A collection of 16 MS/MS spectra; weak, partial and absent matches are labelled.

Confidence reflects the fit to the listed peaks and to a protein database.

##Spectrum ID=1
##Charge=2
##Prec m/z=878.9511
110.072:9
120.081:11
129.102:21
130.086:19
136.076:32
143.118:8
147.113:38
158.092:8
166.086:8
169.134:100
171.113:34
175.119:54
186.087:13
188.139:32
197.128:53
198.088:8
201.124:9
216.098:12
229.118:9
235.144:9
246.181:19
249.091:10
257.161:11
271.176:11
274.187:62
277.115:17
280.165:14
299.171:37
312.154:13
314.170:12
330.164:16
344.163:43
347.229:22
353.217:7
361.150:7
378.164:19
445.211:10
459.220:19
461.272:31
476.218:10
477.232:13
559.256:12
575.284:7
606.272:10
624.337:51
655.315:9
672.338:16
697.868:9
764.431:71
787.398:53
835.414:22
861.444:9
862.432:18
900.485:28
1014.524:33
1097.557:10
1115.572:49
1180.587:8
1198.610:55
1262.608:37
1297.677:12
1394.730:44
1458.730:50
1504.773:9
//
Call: LGQPVM(+15.99)TNLYYNTVK 99%
Modifications: oxidation on M6
Matched intensity: 52%
Fragment assignments:
147.113: y1
246.181: y2
347.229: y3
461.272: y4
624.337: y5
787.398: y6
900.485: y7
1014.524: y8
1115.572: y9
1262.608: y10
1458.730: y12
171.113: b2
299.171: b3
129.102: y1-H2O
130.086: y1-NH3
1097.557: y9-H2O
1198.610: y10-CH4SO
1297.677: y11-CH4SO
672.338: y11-H2O^2
1394.730: y12-CH4SO
143.118: a2
271.176: a3
344.163: int(PVM(+15.99))
445.211: int(PVM(+15.99)T)
476.218: int(M(+15.99)TNL)
559.256: int(PVM(+15.99)TN)
136.076: imm(Y)

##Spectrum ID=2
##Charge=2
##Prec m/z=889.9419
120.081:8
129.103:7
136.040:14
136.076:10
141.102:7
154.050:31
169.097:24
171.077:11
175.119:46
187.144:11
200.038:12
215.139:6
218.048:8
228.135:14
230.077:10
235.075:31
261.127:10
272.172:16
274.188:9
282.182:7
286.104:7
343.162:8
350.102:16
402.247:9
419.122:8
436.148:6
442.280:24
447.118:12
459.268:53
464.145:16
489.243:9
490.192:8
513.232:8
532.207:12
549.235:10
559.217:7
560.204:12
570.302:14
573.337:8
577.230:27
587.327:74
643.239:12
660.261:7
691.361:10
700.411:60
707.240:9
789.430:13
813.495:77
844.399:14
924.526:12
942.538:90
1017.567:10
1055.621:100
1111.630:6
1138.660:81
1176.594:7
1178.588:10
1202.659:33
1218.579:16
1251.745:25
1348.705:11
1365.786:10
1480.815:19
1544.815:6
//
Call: SM(+15.99)DNLM(+15.99)LELIQGGAVR 99%
Modifications: oxidation on M2 and oxidation on M6
Matched intensity: 73%
Fragment assignments:
175.119: y1
274.188: y2
402.247: y4
459.268: y5
587.327: y6
700.411: y7
813.495: y8
942.538: y9
1055.621: y10
1202.659: y11
1544.815: y14
235.075: b2
350.102: b3
464.145: b4
577.230: b5
570.302: y6-NH3
924.526: y9-H2O
1138.660: y11-CH4SO
1251.745: y12-CH4SO
1365.786: y13-CH4SO
1480.815: y14-CH4SO
171.077: b2-CH4SO
286.104: b3-CH4SO
447.118: b4-NH3
513.232: b5-CH4SO
559.217: b5-H2O
560.204: b5-NH3
707.240: b6-NH3
436.148: a4
549.235: a5
228.135: int(NL)
230.077: int(DN)
261.127: int(LM(+15.99))
343.162: int(DNL)

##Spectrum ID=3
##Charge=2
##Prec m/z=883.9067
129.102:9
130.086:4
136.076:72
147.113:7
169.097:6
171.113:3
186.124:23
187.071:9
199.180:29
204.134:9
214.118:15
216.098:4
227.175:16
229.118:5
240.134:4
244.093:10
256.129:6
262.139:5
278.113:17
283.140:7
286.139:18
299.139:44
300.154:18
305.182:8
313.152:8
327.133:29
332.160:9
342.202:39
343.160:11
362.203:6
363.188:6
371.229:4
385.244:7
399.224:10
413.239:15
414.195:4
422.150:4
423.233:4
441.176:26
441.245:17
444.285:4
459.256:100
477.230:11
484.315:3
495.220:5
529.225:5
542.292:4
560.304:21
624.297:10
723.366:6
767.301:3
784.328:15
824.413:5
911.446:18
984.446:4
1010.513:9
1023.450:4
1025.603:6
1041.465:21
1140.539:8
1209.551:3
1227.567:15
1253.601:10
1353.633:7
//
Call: YYNVSVGTVC(+57.02)FNTDK 99%
Modifications: carbamidomethylation on C10
Matched intensity: 36%
Fragment assignments:
147.113: y1
262.139: y2
363.188: y3
477.230: y4
624.297: y5
784.328: y6
984.446: y8
1041.465: y9
1140.539: y10
1227.567: y11
327.133: b2
441.176: b3
129.102: y1-H2O
130.086: y1-NH3
767.301: y6-NH3
1023.450: y9-H2O
1209.551: y11-H2O
299.139: a2
422.150: int(C(+57.02)FN)
136.076: imm(Y)

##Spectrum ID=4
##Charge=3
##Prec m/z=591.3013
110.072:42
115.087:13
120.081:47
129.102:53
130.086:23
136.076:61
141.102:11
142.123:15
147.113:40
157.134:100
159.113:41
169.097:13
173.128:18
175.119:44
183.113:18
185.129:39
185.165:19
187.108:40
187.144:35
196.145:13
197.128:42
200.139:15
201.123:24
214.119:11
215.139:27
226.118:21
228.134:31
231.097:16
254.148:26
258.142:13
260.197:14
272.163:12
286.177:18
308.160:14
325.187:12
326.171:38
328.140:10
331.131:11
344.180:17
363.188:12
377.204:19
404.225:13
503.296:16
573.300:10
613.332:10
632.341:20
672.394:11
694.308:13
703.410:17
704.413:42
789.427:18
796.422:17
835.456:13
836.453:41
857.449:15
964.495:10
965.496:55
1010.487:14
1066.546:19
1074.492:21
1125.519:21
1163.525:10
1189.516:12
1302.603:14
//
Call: ALSVVLDAM(+15.99)DQHVTEK 99%
Modifications: oxidation on M9
Matched intensity: 31%
Organism: Spodoptera frugiperda
Fragment assignments:
147.113: y1
377.204: y3
613.332: y5
1074.492: y9
1189.516: y10
1302.603: y11
185.129: b2
272.163: b3
129.102: y1-H2O
130.086: y1-NH3
258.142: y2-H2O
1010.487: y9-CH4SO
1125.519: y10-CH4SO
254.148: b3-H2O
157.134: a2
286.177: int(SVV)
110.072: imm(H)

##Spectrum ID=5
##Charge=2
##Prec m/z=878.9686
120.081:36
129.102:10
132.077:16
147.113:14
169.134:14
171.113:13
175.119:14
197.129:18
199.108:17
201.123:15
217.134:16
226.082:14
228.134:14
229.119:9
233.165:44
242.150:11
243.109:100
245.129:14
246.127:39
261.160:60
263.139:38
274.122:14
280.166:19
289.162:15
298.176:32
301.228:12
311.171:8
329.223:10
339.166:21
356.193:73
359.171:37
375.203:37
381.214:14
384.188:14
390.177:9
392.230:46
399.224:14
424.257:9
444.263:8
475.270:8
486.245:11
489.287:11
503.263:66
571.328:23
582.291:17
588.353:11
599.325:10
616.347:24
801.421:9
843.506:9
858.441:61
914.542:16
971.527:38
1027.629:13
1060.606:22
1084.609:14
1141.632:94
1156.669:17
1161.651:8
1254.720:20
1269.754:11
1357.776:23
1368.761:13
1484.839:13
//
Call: GSPFNIGLIGAQLAENR 99%
Modifications: none
Matched intensity: 27%
Fragment assignments:
175.119: y1
289.162: y2
801.421: y7
858.441: y8
971.527: y9
1084.609: y10
1141.632: y11
1254.720: y12
1368.761: y13
242.150: int(IGA)
359.171: int(PFN)
375.203: int(FNI)
120.081: imm(F)

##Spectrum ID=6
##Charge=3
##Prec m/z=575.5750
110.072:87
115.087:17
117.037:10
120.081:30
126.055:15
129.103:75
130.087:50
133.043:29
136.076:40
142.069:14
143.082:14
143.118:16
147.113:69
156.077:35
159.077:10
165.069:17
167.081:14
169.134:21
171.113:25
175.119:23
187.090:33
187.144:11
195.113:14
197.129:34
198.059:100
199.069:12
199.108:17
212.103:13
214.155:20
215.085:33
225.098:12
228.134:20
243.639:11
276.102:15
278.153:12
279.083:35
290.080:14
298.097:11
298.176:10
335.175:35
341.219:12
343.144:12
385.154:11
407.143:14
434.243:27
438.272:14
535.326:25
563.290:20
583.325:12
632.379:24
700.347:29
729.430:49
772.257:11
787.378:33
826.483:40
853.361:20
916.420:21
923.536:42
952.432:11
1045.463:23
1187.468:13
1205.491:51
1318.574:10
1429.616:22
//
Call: M(+15.99)MQLC(+57.02)EESHEVGMK 60% or MM(+15.99)QLC(+57.02)EESHEVGMK 35%
Positional isomers that this scan does not fully resolve.
Organism: Spodoptera frugiperda
Fragment assignments (top candidate):
147.113: y1
278.153: y2
335.175: y3
434.243: y4
563.290: y5
700.347: y6
787.378: y7
916.420: y8
1045.463: y9
1205.491: y10
1318.574: y11
279.083: b2
407.143: b3
129.103: y1-H2O
130.087: y1-NH3
1429.616: y12-NH3
215.085: b2-CH4SO
343.144: b3-CH4SO
110.072: imm(H)
133.043: imm(C(cam))

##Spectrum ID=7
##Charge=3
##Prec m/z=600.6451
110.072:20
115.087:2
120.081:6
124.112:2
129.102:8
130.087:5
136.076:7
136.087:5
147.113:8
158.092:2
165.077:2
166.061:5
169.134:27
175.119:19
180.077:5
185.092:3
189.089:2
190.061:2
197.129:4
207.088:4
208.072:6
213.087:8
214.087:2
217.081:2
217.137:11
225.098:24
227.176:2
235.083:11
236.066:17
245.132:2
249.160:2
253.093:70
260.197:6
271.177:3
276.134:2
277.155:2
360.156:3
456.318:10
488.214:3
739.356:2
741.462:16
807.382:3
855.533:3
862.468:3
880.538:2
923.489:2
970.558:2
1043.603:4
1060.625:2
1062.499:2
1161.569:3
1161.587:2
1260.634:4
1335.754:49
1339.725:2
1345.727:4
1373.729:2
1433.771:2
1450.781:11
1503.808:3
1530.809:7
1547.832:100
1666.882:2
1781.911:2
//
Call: DHPDFQYRPGTVVIR 90%
Modifications: none
Matched intensity: 67%
Fragment assignments:
175.119: y1
741.462: y7
1060.625: y9
1335.754: y11
1450.781: y12
1547.832: y13
253.093: b2
158.092: y1-NH3
271.177: y2-NH3
880.538: y8-NH3
1043.603: y9-NH3
1530.809: y13-NH3
1666.882: y14-H2O
235.083: b2-H2O
225.098: a2
185.092: int(PD-CO)
213.087: int(PD)
276.134: int(FQ)
360.156: int(PDF)
488.214: int(PDFQ)
807.382: int(PDFQYR)
110.072: imm(H)
120.081: imm(F)
136.076: imm(Y)

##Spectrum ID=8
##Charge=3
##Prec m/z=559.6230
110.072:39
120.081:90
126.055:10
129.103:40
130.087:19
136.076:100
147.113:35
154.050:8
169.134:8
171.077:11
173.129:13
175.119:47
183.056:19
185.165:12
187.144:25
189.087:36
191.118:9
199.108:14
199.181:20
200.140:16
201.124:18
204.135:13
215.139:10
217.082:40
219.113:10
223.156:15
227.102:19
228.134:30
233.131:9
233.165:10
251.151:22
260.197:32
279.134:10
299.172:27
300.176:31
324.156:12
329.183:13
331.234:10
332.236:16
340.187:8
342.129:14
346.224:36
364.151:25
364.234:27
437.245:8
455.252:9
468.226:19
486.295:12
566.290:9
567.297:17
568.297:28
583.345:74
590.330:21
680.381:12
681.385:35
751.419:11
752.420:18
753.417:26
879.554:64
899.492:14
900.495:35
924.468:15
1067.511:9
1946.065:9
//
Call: HILPEYPEDPPEIK 99%
Modifications: none
Matched intensity: 36%
Fragment assignments:
147.113: y1
260.197: y2
486.295: y4
583.345: y5
924.468: y8
251.151: b2
364.234: b3
590.330: b5
129.103: y1-H2O
130.087: y1-NH3
346.224: b3-H2O
223.156: a2
324.156: int(PPE)
340.187: int(LPE)
342.129: int(PED)
110.072: imm(H)
136.076: imm(Y)

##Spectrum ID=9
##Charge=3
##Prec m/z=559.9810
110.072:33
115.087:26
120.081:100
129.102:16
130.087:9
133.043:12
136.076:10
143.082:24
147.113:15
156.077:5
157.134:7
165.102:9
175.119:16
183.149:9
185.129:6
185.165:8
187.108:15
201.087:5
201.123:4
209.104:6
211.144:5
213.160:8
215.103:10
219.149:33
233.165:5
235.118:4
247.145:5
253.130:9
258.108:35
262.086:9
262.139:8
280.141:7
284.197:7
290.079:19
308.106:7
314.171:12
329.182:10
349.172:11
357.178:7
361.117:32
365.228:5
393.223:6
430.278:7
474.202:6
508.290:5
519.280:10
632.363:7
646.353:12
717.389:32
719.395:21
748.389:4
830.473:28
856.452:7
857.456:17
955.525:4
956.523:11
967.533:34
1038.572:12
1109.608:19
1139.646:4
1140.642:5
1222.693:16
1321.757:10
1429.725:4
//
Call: AADVVLAAHLASEAALR 99%
Modifications: none
Matched intensity: 41%
Organism: Spodoptera frugiperda
Fragment assignments:
175.119: y1
430.278: y4
646.353: y6
717.389: y7
830.473: y8
967.533: y9
1038.572: y10
1109.608: y11
1222.693: y12
1321.757: y13
143.082: b2
258.108: b3
357.178: b4
115.087: a2
329.182: a4
280.141: int(AAH)
284.197: int(VLA)
314.171: int(DVV)
393.223: int(LAAH)
110.072: imm(H)

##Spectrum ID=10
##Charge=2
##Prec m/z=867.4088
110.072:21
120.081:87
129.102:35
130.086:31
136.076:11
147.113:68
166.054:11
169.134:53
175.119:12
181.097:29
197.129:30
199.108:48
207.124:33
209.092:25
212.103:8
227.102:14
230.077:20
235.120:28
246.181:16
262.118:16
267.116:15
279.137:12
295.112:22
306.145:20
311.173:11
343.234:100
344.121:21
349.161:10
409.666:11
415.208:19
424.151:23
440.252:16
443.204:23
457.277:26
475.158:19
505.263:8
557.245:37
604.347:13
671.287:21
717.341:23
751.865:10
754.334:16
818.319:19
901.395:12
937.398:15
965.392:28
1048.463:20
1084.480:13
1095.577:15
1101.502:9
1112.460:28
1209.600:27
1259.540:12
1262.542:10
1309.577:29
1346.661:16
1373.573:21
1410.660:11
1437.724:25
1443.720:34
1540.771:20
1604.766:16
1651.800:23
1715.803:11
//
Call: EPPHNNM(+15.99)FFFNPVK 99%
Modifications: oxidation on M7
Matched intensity: 72%
Fragment assignments:
147.113: y1
246.181: y2
343.234: y3
457.277: y4
604.347: y5
1410.660: y11
1604.766: y13
227.102: b2
129.102: y1-H2O
130.086: y1-NH3
440.252: y4-NH3
1209.600: y10-CH4SO
1346.661: y11-CH4SO
1443.720: y12-CH4SO
1540.771: y13-CH4SO
209.092: b2-H2O
306.145: b3-H2O
443.204: b4-H2O
557.245: b5-H2O
671.287: b6-H2O
818.319: b7-H2O
409.666: b7-H2O^2
965.392: b8-H2O
1112.460: b9-H2O
1259.540: b10-H2O
1373.573: b11-H2O
199.108: a2
169.134: int(PV-CO)
197.129: int(PV)
207.124: int(PH-CO)
212.103: int(NP)
235.120: int(PH)
262.118: int(FN)
267.116: int(M(+15.99)F-CO)
295.112: int(M(+15.99)F)
311.173: int(NPV)
349.161: int(PHN)
110.072: imm(H)
120.081: imm(F)

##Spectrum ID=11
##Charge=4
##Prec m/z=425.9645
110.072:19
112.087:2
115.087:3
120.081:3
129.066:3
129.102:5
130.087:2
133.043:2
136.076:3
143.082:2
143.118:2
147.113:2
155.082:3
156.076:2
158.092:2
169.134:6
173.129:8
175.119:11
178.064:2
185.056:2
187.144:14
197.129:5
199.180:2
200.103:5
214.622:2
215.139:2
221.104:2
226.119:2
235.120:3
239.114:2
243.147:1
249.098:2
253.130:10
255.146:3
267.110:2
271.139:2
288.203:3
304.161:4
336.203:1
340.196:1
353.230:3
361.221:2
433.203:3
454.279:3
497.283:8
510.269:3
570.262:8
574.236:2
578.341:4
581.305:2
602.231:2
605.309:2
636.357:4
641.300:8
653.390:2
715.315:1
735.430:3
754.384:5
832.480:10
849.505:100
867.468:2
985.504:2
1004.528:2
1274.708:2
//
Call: TLEHDTHLLAHEER 99%
Modifications: none
Matched intensity: 26%
Fragment assignments:
175.119: y1
304.161: y2
433.203: y3
570.262: y4
641.300: y5
754.384: y6
867.468: y7
1004.528: y8
215.139: b2
158.092: y1-NH3
197.129: b2-H2O
187.144: a2
110.072: imm(H)
112.087: imm(R-NH3)

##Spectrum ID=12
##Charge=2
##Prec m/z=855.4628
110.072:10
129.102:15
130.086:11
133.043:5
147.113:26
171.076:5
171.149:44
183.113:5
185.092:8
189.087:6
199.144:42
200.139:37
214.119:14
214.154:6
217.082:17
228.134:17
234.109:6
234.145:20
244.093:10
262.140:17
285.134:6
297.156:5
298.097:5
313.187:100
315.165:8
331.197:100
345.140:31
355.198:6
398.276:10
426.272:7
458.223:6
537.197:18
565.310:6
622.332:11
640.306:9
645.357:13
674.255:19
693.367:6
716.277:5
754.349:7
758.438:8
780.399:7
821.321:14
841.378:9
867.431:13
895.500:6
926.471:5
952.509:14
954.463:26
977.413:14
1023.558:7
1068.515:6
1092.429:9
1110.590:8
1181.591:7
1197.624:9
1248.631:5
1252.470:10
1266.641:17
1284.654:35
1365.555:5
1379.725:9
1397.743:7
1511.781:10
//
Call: VVNISSSAGHLSNIPSK 99%
Modifications: none
Matched intensity: 63%
Fragment assignments:
147.113: y1
234.145: y2
331.197: y3
645.357: y6
758.438: y7
895.500: y8
1023.558: y10
1110.590: y11
1197.624: y12
1284.654: y13
1397.743: y14
1511.781: y15
199.144: b2
313.187: b3
426.272: b4
1266.641: b13
1379.725: b14
129.102: y1-H2O
130.086: y1-NH3
1248.631: b13-H2O
171.149: a2
398.276: a4
185.092: int(PS)
200.139: int(NI-CO)
214.119: int(VN)
228.134: int(NI)
297.156: int(NIS-H2O)
315.165: int(NIS)
110.072: imm(H)

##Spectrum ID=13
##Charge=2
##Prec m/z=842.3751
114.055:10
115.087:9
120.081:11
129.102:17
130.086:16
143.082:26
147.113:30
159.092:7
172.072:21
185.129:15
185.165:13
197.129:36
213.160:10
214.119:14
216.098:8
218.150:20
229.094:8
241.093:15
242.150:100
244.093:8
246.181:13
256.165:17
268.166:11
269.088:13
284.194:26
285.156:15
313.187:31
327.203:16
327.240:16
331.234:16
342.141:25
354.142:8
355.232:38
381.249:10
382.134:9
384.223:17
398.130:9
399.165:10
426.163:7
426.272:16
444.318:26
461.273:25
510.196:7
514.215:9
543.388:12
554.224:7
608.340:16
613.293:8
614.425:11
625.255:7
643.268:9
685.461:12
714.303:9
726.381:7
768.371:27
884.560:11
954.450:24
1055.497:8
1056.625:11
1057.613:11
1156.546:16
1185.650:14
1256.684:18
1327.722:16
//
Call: (+42.01)-AGNGGETTWC(+57.02)FSQVK 99%
Modifications: acetylation on the N-terminus and carbamidomethylation on C10
Matched intensity: 30%
Fragment assignments:
147.113: y1
246.181: y2
461.273: y4
608.340: y5
768.371: y6
954.450: y7
1055.497: y8
1156.546: y9
114.055: b1
342.141: b4
399.165: b5
129.102: y1-H2O
130.086: y1-NH3
382.134: b5-NH3
510.196: b6-H2O
143.082: a2
229.094: int(GNG)
244.093: int(GGE)
120.081: imm(F)
159.092: imm(W)

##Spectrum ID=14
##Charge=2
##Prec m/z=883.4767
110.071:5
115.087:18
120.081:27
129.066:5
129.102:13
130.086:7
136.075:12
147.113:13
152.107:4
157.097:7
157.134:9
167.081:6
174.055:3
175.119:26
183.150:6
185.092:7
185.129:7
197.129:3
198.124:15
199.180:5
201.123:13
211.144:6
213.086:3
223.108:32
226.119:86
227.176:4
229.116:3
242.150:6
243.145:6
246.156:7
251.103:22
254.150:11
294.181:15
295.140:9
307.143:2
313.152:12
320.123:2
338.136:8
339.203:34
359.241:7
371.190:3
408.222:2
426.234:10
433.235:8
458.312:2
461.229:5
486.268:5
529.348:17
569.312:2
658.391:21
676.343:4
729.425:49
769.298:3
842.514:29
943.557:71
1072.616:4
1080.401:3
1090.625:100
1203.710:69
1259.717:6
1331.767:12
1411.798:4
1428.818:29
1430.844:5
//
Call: SYSPQLFTLAEAVLAR 99%
Modifications: none
Matched intensity: 81%
Fragment assignments:
175.119: y1
246.156: y2
359.241: y3
458.312: y4
529.348: y5
658.391: y6
729.425: y7
842.514: y8
943.557: y9
1090.625: y10
1203.710: y11
1331.767: y12
1428.818: y13
251.103: b2
338.136: b3
1072.616: y10-H2O
1411.798: y13-NH3
320.123: b3-H2O
223.108: a2
157.097: int(SP-CO)
157.134: int(LA-CO)
167.081: int(SP-H2O)
185.092: int(SP)
185.129: int(LA)
198.124: int(PQ-CO)
226.119: int(PQ)
242.150: int(QL)
295.140: int(SPQ-H2O)
313.152: int(SPQ)
339.203: int(PQL)
371.190: int(AEAV)
426.234: int(SPQL)
486.268: int(PQLF)
120.081: imm(F)
136.075: imm(Y)

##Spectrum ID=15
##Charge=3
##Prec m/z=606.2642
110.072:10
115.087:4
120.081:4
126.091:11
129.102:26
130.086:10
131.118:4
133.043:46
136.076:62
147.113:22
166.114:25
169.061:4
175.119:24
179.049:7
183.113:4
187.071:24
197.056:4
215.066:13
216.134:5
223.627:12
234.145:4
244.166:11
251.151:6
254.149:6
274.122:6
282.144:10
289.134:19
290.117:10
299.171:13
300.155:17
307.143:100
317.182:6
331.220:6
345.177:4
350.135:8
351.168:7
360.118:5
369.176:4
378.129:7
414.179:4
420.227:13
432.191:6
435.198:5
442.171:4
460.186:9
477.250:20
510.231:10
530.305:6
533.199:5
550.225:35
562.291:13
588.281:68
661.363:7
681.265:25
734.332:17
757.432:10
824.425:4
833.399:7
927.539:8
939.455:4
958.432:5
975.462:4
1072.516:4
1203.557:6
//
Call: RYDDMPPM(+15.99)YADDRR 90%
Modifications: oxidation on M8
Matched intensity: 25%
Organism: Spodoptera frugiperda
Fragment assignments:
175.119: y1
331.220: y2
166.114: y2^2
223.627: y3^2
435.198: b3
550.225: b4
681.265: b5
975.462: y8-CH4SO
1072.516: y9-CH4SO
1203.557: y10-CH4SO
533.199: b4-NH3
350.135: int(YAD)
136.076: imm(Y)

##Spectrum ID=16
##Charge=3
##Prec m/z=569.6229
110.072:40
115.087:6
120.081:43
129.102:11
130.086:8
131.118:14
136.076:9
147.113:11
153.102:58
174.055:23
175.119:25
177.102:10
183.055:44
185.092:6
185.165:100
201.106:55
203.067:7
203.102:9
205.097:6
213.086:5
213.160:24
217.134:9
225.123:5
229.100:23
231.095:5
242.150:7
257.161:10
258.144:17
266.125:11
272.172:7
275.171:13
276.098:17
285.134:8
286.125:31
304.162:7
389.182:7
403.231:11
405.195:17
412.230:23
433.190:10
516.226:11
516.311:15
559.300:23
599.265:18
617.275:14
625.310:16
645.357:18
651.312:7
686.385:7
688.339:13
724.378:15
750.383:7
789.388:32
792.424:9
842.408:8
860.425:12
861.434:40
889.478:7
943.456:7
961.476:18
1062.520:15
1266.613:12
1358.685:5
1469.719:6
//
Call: LVPMGFTTATEFHQK 99%
Modifications: none
Matched intensity: 44%
Fragment assignments:
147.113: y1
275.171: y2
412.230: y3
559.300: y4
688.339: y5
789.388: y6
860.425: y7
961.476: y8
1062.520: y9
1266.613: y11
213.160: b2
129.102: y1-H2O
130.086: y1-NH3
257.161: y2-H2O
258.144: y2-NH3
842.408: y7-H2O
943.456: y8-H2O
185.165: a2
286.125: int(PMG)
433.190: int(PMGF)
110.072: imm(H)
120.081: imm(F)

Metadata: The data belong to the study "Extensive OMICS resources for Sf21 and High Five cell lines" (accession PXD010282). Species in the dataset: Spodoptera frugiperda and Trichoplusia ni. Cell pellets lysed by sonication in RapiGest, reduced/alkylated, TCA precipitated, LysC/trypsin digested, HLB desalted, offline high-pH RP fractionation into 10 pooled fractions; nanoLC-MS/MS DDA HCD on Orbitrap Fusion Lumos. Digestion: trypsin. Where isotope peaks gave a fragment's charge, it was converted to its singly charged m/z.